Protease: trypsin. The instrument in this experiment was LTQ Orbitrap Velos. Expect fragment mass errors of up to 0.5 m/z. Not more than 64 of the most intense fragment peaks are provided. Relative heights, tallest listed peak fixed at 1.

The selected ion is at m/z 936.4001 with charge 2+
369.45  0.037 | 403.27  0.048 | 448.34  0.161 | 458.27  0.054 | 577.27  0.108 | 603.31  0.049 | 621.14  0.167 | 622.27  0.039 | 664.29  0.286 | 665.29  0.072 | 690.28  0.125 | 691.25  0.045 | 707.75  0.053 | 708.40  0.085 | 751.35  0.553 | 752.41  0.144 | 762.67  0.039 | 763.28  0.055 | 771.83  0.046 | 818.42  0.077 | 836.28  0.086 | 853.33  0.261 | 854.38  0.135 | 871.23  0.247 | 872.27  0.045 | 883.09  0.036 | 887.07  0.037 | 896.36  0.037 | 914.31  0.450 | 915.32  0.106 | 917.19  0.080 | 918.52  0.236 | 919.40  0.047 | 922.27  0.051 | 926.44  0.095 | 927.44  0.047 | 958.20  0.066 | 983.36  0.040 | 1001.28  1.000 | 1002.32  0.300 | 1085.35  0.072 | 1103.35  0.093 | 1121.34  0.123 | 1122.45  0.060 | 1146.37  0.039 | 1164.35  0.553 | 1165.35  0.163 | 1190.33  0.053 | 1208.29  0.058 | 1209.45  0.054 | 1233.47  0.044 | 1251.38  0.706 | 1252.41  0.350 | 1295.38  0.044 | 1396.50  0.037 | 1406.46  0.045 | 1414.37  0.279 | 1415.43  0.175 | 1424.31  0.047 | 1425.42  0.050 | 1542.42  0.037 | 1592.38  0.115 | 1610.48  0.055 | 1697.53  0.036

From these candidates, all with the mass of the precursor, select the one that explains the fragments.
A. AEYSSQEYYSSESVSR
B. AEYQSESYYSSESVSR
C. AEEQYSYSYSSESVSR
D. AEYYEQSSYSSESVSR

C
The matched b and y ions number 14 for A, 16 for B, 24 for C and 15 for D.

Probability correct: 0.99
Peak labels:
448.34,y4
577.27,y5
603.31,b5-H2O
621.14,b5
622.27,b5+i
664.29,y6
665.29,y6+i
690.28,b6-H2O
707.75,y12²⁺
751.35,y7
752.41,y7+i
771.83,y13²⁺
836.28,y14²⁺
853.33,b7-H2O
854.38,b7-H2O+i
871.23,b7
872.27,b7+i
896.36,y8-H2O
914.31,y8
915.32,y8+i
958.20,b8
983.36,y9-H2O
1001.28,y9
1002.32,y9+i
1103.35,b9-H2O
1121.34,b9
1122.45,b9+i
1146.37,y10-H2O
1164.35,y10
1165.35,y10+i
1190.33,b10-H2O
1208.29,b10
1209.45,b10+i
1233.47,y11-H2O
1251.38,y11
1252.41,y11+i
1295.38,b11
1406.46,b12-H2O
1414.37,y12
1415.43,y12+i
1424.31,b12
1425.42,b12+i
1542.42,y13
1592.38,b14-H2O
1610.48,b14
1697.53,b15